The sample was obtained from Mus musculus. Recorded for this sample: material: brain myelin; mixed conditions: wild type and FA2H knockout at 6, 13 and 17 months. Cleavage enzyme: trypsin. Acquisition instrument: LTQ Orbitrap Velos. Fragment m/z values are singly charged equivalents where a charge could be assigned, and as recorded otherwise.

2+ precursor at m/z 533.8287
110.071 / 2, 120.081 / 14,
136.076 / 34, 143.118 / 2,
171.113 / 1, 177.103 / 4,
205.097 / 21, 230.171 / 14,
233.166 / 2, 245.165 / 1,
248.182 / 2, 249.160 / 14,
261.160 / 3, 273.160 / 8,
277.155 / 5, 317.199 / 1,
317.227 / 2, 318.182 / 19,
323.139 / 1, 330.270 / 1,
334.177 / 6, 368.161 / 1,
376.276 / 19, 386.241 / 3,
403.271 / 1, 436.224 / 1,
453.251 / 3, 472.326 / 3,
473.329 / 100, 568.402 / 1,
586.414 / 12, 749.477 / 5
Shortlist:
  FGLYLPK(+229.16), probability 98%
Calculated mass: 1065.6426 Da; Precursor mass error: +0.3 ppm; Explained intensity: 88%; Bond coverage: 5 of 6; Organism: Mus musculus; Residues whose order the peaks leave open: F1-G2
Annotated peaks:
mz,ion
120.081,F immonium
136.076,Y immonium
143.118,internal GL-CO
171.113,internal GL
177.103,a(2)
205.097,b(2)
230.171,cleaved tag
249.160,internal LY-CO
277.155,internal LY
318.182,b(3)
334.177,internal GLY
376.276,y(1)
473.329,y(2)
568.402,y(3)-H2O
586.414,y(3)
749.477,y(4)